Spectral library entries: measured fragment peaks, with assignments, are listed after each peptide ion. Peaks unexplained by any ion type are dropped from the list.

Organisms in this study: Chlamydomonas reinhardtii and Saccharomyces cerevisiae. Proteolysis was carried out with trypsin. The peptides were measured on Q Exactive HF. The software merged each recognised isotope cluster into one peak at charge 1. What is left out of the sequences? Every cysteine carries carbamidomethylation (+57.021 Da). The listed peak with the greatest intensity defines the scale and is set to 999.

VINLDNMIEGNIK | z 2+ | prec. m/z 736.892
-----
185.165 <999> "a2"
213.159 <495> "b2"
327.203 <342> "b3"
431.262 <419> "y4"
673.385 <284> "y6"
918.471 <305> "y8"
1033.498 <781> "y9"
1260.624 <576> "y11"
-----
Reliability: secure, 99%

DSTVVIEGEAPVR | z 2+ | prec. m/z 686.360
-----
173.129 <213> "internal TV-CO"
175.119 <291> "y1"
183.113 <181> "internal TV-H2O"
201.124 <226> "internal TV"
286.104 <650> "b3-H2O"
371.241 <174> "y3"
385.172 <541> "b4-H2O"
403.182 <286> "b4"
442.278 <351> "y4"
628.342 <625> "y6"
757.386 <633> "y7"
870.469 <999> "y8"
969.538 <995> "y9"
-----
Reliability: secure, 99%

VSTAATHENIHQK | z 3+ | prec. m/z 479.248
-----
101.072 <134> "imm(Q)"
102.056 <84> "imm(E)"
110.072 <352> "imm(H)"
129.103 <999> "y1-H2O"
130.088 <191> "y1-NH3"
145.098 <137> "internal TA-CO"
147.113 <354> "y1"
159.113 <459> "a2"
173.094 <147> "internal TA"
187.108 <275> "b2"
257.163 <169> "y2-H2O"
258.144 <284> "y2-NH3"
275.172 <208> "y2"
412.235 <258> "y3"
768.403 <150> "y6"
905.463 <414> "y7"
1006.509 <100> "y8"
1077.547 <250> "y9"
1148.587 <235> "y10"
1249.633 <266> "y11"
1336.668 <436> "y12"
-----
Reliability: secure, 99%

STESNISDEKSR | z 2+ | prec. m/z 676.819
-----
102.055 <120> "imm(E)"
161.092 <167> "a2"
171.077 <274> "b2-H2O"
175.119 <360> "y1"
189.087 <238> "b2"
262.152 <124> "y2"
300.120 <267> "b3-H2O"
318.130 <96> "b3"
390.245 <96> "y3"
501.194 <118> "b5-H2O"
518.259 <55> "y9^2"
519.288 <212> "y4"
573.774 <84> "y10-H2O^2"
634.311 <121> "y5"
703.344 <48> "y6-H2O"
721.349 <999> "y6"
834.428 <281> "y7"
948.479 <205> "y8"
1035.506 <298> "y9"
1147.530 <105> "y10-NH3"
1164.547 <79> "y10"
-----
Reliability: secure, 99%

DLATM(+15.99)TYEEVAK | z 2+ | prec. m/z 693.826
-----
129.103 <330> "y1-H2O"
130.086 <102> "y1-NH3"
136.076 <155> "imm(Y)"
147.113 <216> "y1"
173.093 <106> "internal AT"
201.124 <999> "a2"
218.150 <153> "y2"
229.118 <642> "b2"
249.091 <90> "internal TM(+15.99)"
300.156 <142> "b3"
317.218 <105> "y3"
446.260 <98> "y4"
575.301 <116> "y5"
738.367 <146> "y6"
839.414 <383> "y7"
922.448 <200> "y8-CH4SO"
986.442 <112> "y8"
1023.502 <164> "y9-CH4SO"
1087.498 <78> "y9"
1140.524 <124> "y10-H2O"
1158.535 <65> "y10"
-----
Reliability: secure, 99%